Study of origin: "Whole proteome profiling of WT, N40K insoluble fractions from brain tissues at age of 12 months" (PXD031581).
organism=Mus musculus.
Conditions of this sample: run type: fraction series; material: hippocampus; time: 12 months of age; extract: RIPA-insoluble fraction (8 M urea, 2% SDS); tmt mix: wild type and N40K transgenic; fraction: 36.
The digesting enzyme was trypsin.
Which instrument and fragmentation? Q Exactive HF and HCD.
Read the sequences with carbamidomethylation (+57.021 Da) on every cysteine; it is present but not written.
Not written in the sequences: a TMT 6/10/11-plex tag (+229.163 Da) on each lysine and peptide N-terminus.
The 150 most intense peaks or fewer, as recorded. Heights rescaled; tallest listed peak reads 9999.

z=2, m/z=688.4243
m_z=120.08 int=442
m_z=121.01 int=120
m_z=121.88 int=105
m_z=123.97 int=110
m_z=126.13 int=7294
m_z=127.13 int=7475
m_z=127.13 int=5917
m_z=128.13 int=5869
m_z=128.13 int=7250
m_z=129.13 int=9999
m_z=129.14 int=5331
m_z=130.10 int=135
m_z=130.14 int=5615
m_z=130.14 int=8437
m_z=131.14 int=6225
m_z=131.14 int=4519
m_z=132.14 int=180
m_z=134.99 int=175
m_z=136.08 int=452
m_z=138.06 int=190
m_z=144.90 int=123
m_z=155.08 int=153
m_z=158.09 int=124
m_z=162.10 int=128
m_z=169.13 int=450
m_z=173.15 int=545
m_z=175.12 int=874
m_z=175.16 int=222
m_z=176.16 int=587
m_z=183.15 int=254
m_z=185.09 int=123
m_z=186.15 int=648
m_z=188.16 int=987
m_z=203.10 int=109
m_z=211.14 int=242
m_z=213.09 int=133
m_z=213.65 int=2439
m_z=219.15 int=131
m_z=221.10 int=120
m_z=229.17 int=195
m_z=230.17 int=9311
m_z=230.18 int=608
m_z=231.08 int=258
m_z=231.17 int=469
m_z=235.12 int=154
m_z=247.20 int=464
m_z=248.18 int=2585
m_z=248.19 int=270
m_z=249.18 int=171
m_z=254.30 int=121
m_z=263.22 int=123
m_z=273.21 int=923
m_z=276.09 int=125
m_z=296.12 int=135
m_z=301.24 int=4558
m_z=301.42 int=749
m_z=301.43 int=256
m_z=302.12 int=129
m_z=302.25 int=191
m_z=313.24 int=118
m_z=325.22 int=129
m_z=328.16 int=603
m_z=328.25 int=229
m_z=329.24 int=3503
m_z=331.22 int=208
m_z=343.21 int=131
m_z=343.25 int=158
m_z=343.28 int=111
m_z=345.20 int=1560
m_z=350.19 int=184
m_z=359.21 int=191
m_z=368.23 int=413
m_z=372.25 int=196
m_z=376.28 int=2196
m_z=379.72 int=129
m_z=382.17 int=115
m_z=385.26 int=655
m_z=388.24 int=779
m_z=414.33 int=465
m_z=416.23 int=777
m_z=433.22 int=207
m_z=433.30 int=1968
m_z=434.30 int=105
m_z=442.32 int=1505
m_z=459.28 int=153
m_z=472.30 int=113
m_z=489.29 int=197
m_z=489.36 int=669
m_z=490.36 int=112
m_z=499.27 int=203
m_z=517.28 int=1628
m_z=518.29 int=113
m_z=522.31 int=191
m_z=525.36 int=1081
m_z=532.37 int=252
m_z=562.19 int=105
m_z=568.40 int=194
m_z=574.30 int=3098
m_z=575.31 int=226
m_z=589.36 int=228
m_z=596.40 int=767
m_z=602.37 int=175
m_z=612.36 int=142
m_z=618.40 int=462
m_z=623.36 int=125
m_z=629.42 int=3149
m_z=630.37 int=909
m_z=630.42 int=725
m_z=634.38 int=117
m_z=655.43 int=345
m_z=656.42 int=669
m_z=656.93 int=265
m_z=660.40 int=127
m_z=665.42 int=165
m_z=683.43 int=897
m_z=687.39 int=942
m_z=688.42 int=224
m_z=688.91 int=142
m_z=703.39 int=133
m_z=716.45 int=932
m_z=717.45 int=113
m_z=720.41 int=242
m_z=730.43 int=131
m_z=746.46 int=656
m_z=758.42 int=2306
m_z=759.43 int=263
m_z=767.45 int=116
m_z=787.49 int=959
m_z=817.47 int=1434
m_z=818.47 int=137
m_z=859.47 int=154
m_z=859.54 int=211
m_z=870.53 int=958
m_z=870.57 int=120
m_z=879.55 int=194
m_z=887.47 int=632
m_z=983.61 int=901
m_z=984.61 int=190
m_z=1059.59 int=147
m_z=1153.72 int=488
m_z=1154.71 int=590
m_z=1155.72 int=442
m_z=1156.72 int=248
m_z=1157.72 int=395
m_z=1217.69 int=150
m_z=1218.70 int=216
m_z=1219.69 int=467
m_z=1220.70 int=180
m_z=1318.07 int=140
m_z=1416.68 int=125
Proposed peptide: VLM[+15.9949]ASPVGK
Est. probability: 0.99
Mods: oxidation on M3
Formula: C56[13C]8H112N12[15N]2O16S
Precursor mass error: +2.2 ppm
Protein match: Importin-4 (Ipo4, Q8VI75)
Protein positions: 969-977
Stretches of unproven order: none
What each peak is:
* 126.13 = reporter
* 127.13 = reporter
* 127.13 = reporter
* 128.13 = reporter
* 128.13 = reporter
* 129.13 = reporter
* 129.14 = reporter
* 130.14 = reporter
* 130.14 = reporter
* 131.14 = reporter
* 131.14 = reporter
* 132.14 = reporter 13C
* 230.17 = cleaved tag
* 231.17 = cleaved tag 13C
* 301.24 = a1
* 329.24 = b1
* 376.28 = y1
* 414.33 = a2
* 433.30 = y2
* 434.30 = y2 13C
* 442.32 = b2
* 525.36 = b3-CH4SO
* 532.37 = y3
* 589.36 = b3
* 596.40 = b4-CH4SO
* 629.42 = y4
* 630.42 = y4 13C
* 656.42 = precursor-CH4SO 2+
* 656.93 = precursor-CH4SO 2+ 13C
* 660.40 = b4
* 683.43 = b5-CH4SO
* 716.45 = y5
* 717.45 = y5 13C
* 787.49 = y6
* 870.53 = y7-CH4SO
* 879.55 = b7-CH4SO
* 983.61 = y8-CH4SO
* 984.61 = y8-CH4SO 13C
Likely co-fragmented peptide: AASDIAM[+15.9949]TELPPTHPIR (3+), giving y1 175.12, b2 372.25, y3 385.26, b3 459.28, y4 522.31, b4 574.30, y5 623.36, b5 687.39, y6 720.41, b6 758.42, y7 817.47, y9 1059.59